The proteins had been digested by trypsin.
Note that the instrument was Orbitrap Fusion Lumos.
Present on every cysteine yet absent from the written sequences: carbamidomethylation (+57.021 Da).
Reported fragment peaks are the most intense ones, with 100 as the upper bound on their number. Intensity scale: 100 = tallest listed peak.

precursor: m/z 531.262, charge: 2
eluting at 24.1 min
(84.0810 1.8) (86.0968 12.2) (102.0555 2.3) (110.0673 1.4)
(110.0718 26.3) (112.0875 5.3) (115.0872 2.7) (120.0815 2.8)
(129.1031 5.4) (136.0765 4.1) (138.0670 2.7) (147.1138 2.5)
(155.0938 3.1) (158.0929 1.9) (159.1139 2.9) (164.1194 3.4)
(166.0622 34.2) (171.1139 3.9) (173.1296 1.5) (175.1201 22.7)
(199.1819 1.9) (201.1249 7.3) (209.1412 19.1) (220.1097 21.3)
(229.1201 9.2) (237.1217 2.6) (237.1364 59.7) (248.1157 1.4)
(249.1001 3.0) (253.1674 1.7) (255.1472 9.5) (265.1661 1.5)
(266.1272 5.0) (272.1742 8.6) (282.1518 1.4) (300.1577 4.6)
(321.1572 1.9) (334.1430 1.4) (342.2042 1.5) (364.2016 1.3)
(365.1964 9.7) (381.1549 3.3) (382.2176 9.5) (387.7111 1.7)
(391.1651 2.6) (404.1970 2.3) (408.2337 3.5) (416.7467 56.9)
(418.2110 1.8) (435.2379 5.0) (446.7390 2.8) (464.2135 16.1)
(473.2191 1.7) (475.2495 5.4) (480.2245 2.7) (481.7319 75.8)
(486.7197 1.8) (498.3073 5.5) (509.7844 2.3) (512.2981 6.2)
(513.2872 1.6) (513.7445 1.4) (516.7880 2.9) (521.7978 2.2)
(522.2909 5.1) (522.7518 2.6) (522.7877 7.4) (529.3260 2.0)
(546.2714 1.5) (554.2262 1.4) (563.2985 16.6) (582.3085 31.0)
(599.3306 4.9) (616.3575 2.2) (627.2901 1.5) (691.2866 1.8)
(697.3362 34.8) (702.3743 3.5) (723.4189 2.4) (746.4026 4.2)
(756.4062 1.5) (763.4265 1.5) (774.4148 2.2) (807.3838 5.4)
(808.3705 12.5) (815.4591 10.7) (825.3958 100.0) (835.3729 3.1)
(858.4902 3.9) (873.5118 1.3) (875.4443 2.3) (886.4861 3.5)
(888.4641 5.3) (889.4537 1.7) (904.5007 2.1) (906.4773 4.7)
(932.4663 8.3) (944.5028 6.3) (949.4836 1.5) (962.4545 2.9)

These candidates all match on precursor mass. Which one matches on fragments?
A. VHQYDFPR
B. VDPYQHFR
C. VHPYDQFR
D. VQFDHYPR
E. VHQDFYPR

Choice E (VHQDFYPR). Matched b and y ions by option: 8 for A, 3 for B, 5 for C, 6 for D and 12 for E.

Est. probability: 99%
Matched peaks: 110.07 imm(H), 112.09 imm(R-NH3), 120.08 imm(F), 136.08 imm(Y), 158.09 y1-NH3+, 175.12 y1+, 209.14 a2+, 237.14 b2+, 255.15 y2-NH3+, 266.13 int HQ, 272.17 y2+, 365.20 b3+, 381.15 int HQD, 391.17 int QDF, 404.20 y6-H2O++, 418.21 y3-NH3+, 435.24 y3+, 473.22 y7-NH3++, 480.22 b4+, 481.73 y7++, 522.75 precursor-NH3++, 554.23 int QDFY, 582.31 y4+, 627.29 b5+, 697.34 y5+, 807.38 y6-H2O+, 808.37 y6-NH3+, 825.40 y6+, 962.45 y7+
Likely co-fragmented peptide: VELRPQYR, charge 2, m/z 530.80; its peaks: 229.12 b2+, 342.20 b3+, 498.31 b4+, 563.30 y4+, 723.42 b6+, 886.49 b7+